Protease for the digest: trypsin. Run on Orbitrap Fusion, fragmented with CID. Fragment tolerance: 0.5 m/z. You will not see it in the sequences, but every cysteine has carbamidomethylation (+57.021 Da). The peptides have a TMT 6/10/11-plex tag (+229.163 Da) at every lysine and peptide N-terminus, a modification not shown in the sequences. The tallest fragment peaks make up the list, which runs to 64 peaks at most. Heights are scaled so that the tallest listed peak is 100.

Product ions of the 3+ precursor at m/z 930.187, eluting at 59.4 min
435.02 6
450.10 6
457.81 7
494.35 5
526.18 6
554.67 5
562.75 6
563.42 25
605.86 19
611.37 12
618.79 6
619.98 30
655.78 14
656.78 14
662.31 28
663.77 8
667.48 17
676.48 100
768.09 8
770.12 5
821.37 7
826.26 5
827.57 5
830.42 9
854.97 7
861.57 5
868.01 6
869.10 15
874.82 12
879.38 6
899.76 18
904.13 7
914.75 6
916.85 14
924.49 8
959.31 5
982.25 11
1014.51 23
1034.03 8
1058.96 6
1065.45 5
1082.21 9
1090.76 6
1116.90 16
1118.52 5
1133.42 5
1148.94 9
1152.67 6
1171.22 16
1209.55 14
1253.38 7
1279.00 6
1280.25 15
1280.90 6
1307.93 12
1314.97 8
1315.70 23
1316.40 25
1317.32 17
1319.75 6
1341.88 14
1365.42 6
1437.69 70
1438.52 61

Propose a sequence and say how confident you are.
{"NGGVKPNIIPSYSELIYYFR": 0.99}

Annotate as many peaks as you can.
- b5(2+), 457.81
- b7(2+), 563.42
- b8(2+), 619.98
- b9(2+), 676.48
- b5, 914.75
- b15(2+), 1014.51
- y16(2+), 1116.90
- b17(2+), 1152.67
- b19(2+), 1307.93
- y11, 1437.69
- y11 13C, 1438.52

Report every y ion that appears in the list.
y11 and y16.

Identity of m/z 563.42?
m/z 563.42 is labelled b7(2+), which refers to the first 7 residues (NGGVKPN), charge 2+.